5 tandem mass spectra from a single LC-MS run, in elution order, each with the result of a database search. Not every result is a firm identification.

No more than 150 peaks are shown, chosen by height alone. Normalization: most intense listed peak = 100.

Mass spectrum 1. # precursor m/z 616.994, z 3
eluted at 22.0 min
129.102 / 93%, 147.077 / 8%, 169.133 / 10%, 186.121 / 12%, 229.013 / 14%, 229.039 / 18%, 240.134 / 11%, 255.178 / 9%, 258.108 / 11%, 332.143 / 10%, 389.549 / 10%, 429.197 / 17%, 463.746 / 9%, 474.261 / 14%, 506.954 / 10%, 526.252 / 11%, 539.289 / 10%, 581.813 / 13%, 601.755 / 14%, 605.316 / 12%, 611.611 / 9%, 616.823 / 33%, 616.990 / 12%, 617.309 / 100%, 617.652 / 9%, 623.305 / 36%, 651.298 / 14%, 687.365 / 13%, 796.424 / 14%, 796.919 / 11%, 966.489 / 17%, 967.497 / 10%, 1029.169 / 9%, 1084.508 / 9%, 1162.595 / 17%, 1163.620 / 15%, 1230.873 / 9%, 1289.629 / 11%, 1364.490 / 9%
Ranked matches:
- KEVDSKPVSQKPPPPSE (confidence 0.90)
Intensity explained: 29%
Residues the ladder does not order: K1-E2, V3-K6, P7-V8, S9-K11, P15-E17
Fragment assignments: 240.134 -> b_2-H2O | 332.143 -> y_3 | 429.197 -> y_4 | 526.252 -> y_5 | 581.813 -> y_11²⁺ | 605.316 -> b_11-NH3²⁺ | 623.305 -> y_6 | 687.365 -> b_6 | 796.424 -> y_15²⁺ | 796.919 -> y_15²⁺ 13C | 966.489 -> y_9 | 967.497 -> y_9 13C | 1162.595 -> y_11

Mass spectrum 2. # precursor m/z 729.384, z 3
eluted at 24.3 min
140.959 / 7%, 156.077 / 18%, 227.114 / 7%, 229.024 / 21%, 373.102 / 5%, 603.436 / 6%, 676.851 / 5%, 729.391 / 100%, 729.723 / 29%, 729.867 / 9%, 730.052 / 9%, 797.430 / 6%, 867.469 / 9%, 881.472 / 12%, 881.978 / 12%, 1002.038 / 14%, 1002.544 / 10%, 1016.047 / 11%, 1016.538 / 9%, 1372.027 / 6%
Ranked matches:
- KLEGGGERRGAPAAATAPAPTAH (confidence 0.60)
- something unlisted (confidence 0.40)
Fragment assignments: 156.077 -> y_1 | 227.114 -> y_2 | 729.391 -> precursor³⁺ | 729.723 -> precursor³⁺ 13C | 730.052 -> precursor³⁺ 13C2 | 797.430 -> b_17²⁺ | 881.472 -> b_19²⁺ | 881.978 -> b_19²⁺ 13C | 1016.047 -> b_22²⁺

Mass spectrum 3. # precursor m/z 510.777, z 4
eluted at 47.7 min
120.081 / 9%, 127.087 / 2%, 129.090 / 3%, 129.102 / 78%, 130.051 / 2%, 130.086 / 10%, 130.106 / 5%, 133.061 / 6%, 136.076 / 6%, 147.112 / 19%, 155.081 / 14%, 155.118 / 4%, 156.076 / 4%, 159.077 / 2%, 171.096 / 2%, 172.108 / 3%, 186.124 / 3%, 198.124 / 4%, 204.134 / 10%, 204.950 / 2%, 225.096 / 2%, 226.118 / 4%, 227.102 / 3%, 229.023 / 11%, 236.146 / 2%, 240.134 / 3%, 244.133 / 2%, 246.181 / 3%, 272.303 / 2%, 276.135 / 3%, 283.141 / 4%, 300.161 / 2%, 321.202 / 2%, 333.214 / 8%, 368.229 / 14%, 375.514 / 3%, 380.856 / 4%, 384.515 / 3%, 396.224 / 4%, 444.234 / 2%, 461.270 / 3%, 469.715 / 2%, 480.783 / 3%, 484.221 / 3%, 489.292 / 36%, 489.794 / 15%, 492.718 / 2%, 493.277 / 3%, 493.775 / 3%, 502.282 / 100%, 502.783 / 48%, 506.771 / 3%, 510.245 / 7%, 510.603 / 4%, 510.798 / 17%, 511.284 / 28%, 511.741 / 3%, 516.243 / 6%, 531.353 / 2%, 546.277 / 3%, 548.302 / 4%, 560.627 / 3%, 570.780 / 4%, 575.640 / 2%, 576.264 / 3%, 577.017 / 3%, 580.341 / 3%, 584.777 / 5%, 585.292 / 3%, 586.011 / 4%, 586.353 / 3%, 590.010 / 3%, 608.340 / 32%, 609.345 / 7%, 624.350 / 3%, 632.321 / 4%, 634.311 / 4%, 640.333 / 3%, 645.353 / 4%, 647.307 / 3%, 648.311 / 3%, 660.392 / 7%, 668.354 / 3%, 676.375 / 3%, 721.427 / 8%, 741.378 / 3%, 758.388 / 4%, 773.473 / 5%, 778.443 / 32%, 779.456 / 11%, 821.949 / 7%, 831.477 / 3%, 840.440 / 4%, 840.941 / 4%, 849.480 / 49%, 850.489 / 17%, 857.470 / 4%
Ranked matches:
- KGTNDMKQQHVIETLIGK (confidence 0.90)
Intensity explained: 19%
Residues the ladder does not order: K1-G2, T3-D5, M6-H10, T14-I16
Fragment assignments: 129.102 -> y_1-H2O | 130.086 -> y_1-NH3 | 130.106 -> y_1-H2O 13C | 147.112 -> y_1 | 186.124 -> b_2 | 204.134 -> y_2 | 516.243 -> b_5 | 531.353 -> y_5 | 576.264 -> b_10-NH3²⁺ | 584.777 -> b_10²⁺ | 624.350 -> y_11-H2O²⁺ | 634.311 -> b_11²⁺ | 660.392 -> y_6 | 773.473 -> y_7

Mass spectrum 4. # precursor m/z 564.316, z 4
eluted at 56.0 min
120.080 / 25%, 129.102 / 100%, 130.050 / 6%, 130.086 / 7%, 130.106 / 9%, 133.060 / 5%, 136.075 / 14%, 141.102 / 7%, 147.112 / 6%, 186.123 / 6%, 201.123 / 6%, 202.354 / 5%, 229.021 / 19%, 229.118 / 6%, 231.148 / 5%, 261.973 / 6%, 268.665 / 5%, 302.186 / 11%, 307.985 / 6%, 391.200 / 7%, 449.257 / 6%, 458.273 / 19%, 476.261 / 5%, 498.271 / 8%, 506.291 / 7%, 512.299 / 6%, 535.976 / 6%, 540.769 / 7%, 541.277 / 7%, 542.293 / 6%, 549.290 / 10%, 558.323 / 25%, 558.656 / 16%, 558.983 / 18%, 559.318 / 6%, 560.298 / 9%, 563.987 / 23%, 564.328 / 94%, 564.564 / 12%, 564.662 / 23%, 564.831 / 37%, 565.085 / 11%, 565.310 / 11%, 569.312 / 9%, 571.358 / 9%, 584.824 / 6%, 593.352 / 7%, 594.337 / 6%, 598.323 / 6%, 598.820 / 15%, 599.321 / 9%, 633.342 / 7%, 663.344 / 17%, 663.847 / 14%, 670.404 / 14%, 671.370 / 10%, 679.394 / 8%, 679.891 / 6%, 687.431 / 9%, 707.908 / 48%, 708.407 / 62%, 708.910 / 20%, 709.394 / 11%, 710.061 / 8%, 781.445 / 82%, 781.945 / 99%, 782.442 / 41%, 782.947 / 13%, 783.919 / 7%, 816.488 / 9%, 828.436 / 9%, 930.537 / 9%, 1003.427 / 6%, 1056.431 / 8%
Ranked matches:
- KERQQQVEAVELEAKEVLK (confidence 0.90)
Intensity explained: 22%
Residues the ladder does not order: E2-V7, E8-A9, A14-L18
Fragment assignments: 129.102 -> y_1-H2O | 130.086 -> y_1-NH3 | 130.106 -> y_1-H2O 13C | 147.112 -> y_1 | 391.200 -> b_6-NH3²⁺ | 449.257 -> b_7²⁺ | 540.769 -> b_9-NH3²⁺ | 549.290 -> b_9²⁺ | 598.820 -> b_10²⁺ | 599.321 -> b_10²⁺ 13C | 663.344 -> b_11²⁺ | 663.847 -> b_11²⁺ 13C | 670.404 -> y_6-NH3 | 679.394 -> y_12²⁺ | 679.891 -> y_12²⁺ 13C | 687.431 -> y_6 | 709.394 -> y_18³⁺ | 816.488 -> y_7

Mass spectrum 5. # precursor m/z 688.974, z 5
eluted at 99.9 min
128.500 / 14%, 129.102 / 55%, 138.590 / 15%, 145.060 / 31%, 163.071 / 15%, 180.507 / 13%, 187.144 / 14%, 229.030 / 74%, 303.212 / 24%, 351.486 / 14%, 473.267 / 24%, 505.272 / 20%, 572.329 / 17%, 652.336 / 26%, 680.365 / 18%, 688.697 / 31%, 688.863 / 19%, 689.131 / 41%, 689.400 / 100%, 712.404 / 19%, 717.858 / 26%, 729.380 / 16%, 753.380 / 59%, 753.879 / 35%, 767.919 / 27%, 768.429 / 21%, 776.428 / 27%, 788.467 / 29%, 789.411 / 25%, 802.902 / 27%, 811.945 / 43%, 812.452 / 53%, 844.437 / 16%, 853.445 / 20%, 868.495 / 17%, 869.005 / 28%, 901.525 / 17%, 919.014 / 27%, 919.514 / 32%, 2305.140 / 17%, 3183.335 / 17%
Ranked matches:
- KGGGVNEFGKTDLMAVTLAQSLAHNIGIISDKR (confidence 0.90)
Intensity explained: 45%
Residues the ladder does not order: K1-L13, S21-I26, G27-I29, S30-D31, K32-R33
Fragment assignments: 303.212 -> y_2 | 505.272 -> y_4 | 652.336 -> b_13²⁺ | 712.404 -> y_13²⁺ | 717.858 -> b_14²⁺ | 753.380 -> b_15²⁺ | 753.879 -> b_15²⁺ 13C | 767.919 -> y_14-NH3²⁺ | 776.428 -> y_14²⁺ | 788.467 -> y_7 | 802.902 -> b_16²⁺ | 811.945 -> y_15²⁺ | 812.452 -> y_15²⁺ 13C | 844.437 -> b_17-H2O²⁺ | 853.445 -> b_17²⁺ | 868.495 -> y_16²⁺ | 919.014 -> y_17²⁺ | 919.514 -> y_17²⁺ 13C

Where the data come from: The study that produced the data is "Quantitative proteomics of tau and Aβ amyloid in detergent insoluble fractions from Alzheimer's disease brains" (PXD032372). The sample derives from Homo sapiens. Conditions of this sample: material: frontal cortex; clinical group: Alzheimer's disease. The digesting enzyme was Lys-N. Measured on Orbitrap Eclipse (HCD).